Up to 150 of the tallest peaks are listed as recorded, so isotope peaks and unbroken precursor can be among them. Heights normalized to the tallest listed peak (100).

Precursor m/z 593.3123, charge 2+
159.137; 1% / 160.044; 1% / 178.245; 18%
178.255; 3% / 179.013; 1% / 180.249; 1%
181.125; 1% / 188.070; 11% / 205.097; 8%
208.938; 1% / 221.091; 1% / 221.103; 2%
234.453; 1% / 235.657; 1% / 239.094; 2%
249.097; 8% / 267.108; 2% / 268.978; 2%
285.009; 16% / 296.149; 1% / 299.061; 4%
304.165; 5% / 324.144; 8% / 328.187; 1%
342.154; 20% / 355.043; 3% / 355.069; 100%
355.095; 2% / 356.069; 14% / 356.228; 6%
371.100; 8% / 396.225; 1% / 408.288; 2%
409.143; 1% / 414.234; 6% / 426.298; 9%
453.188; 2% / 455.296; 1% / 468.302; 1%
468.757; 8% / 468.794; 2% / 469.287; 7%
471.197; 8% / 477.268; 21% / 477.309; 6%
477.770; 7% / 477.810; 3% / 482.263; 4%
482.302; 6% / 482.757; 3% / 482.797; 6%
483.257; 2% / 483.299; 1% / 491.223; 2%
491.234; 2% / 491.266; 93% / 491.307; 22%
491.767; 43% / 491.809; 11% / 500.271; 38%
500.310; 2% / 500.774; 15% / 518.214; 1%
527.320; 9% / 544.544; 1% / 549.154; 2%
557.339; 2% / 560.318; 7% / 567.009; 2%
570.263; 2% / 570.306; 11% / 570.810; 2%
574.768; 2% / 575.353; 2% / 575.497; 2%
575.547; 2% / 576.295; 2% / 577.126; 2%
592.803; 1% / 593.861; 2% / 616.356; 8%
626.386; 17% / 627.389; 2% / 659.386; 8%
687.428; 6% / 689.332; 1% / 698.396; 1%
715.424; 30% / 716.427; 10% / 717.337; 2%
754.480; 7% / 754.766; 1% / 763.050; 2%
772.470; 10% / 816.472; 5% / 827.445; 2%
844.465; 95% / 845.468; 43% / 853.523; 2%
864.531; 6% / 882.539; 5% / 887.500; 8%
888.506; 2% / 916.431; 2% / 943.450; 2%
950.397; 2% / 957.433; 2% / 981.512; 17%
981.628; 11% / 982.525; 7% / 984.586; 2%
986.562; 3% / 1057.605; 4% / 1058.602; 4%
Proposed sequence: RLAQFVEHW
Certainty: 0.99
Precursor mass error: +0.8 ppm; Matched intensity: 42%; Backbone bonds with an ion: 6 of 8; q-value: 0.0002; Observed mass: 1184.610 Da; Residues whose order the peaks leave open: R1-L2, A3-Q4
Assigned peaks: y1 = 205.10 | y2-H2O = 324.14 | y2 = 342.15 | y3-H2O = 453.19 | b4 = 469.29 | y3 = 471.20 | b8-H2O 2+ = 482.26 | b8-NH3 2+ = 482.76 | b8-NH3 2+ 13C = 483.26 | b8 2+ = 491.27 | b8 2+ 13C = 491.77 | y4 = 570.26 | b5 = 616.36 | a6 = 687.43 | b6-NH3 = 698.40 | b6 = 715.42 | b6 13C = 716.43 | y5 = 717.34 | a7 = 816.47 | b7-NH3 = 827.45 | b7 = 844.47 | b7 13C = 845.47 | y7 = 916.43

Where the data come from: Sample species: Homo sapiens. Recorded for this sample: material: CD34-enriched hematopoietic progenitor cells from mobilized blood; clinical group: benign (no hematological malignancy); extract: HLA class I peptides (W6/32 immunoaffinity); method: nano-LC-MS/MS, Orbitrap Fusion Lumos, CID, positive. Was there a digestion step? No, the peptides were measured without protease treatment. Fragmentation type: CID.